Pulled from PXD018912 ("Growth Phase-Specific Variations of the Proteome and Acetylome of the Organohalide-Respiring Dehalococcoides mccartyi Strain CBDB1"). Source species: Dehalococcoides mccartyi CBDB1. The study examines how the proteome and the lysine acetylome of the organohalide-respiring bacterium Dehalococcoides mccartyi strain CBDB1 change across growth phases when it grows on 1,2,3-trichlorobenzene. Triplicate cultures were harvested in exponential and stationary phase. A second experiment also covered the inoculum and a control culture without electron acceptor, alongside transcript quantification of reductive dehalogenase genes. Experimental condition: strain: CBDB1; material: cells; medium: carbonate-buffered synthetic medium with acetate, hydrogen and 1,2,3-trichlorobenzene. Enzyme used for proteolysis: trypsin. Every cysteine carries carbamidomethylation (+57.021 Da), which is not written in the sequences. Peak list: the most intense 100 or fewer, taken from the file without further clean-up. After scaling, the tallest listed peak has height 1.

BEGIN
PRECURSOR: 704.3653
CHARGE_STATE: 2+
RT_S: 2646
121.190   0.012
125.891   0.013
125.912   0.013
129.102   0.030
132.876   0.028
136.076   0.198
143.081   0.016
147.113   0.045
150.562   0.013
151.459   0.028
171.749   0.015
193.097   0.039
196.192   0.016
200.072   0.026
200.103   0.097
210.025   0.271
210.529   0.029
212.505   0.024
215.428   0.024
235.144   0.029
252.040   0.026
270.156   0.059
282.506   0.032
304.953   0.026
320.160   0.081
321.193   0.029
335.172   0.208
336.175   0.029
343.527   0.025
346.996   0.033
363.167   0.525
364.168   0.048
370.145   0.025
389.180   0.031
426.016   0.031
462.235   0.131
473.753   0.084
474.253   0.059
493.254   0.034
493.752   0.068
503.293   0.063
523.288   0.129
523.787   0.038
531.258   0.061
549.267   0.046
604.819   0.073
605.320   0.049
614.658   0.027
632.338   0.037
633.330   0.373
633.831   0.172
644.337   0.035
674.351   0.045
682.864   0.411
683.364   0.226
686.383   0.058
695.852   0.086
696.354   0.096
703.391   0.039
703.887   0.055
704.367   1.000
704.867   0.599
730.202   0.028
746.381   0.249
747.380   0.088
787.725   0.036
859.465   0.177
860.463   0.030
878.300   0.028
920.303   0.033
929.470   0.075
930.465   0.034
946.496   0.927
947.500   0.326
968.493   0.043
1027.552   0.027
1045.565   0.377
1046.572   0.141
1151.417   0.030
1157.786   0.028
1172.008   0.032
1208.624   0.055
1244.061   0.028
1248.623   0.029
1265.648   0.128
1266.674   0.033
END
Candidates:
1. (carb)-VGYVSINENNKK, highly likely, 90%
Mods: carbamylation on the N-terminus; Monoisotopic mass: 1406.7154 Da; Matched intensity: 76%; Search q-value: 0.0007; Protein: Reductive dehalogenase (CVH13_01062, A0A2J1DWK1); Organism: Dehalococcoides mccartyi
Annotated peaks: 704.367 -> precursor²⁺, 946.496 -> y8, 704.867 -> precursor²⁺ 13C, 363.167 -> b3, 1045.565 -> y9, 633.330 -> y11²⁺, 947.500 -> y8 13C, 746.381 -> y6, 335.172 -> a3, 136.076 -> Y immonium, 859.465 -> y7, 633.831 -> y11²⁺ 13C, 1046.572 -> y9 13C, 462.235 -> b4, 523.288 -> y9²⁺, 1265.648 -> y11, 200.103 -> b2, 696.354 -> precursor-NH3²⁺ 13C, 747.380 -> y6 13C, 695.852 -> precursor-NH3²⁺, 473.753 -> y8²⁺, 320.160 -> int GYV, 929.470 -> y8-NH3, 604.819 -> y10²⁺, 503.293 -> y4, 531.258 -> b5-H2O, 474.253 -> y8²⁺ 13C, 1208.624 -> y10, 605.320 -> y10²⁺ 13C, 364.168 -> b3 13C, 549.267 -> b5, 147.113 -> y1, 523.787 -> y9²⁺ 13C, 632.338 -> y5, 644.337 -> b6-H2O, 860.463 -> y7 13C, 129.102 -> y1-H2O, 336.175 -> a3 13C, 1248.623 -> y11-NH3, 1027.552 -> y9-H2O, 143.081 -> b1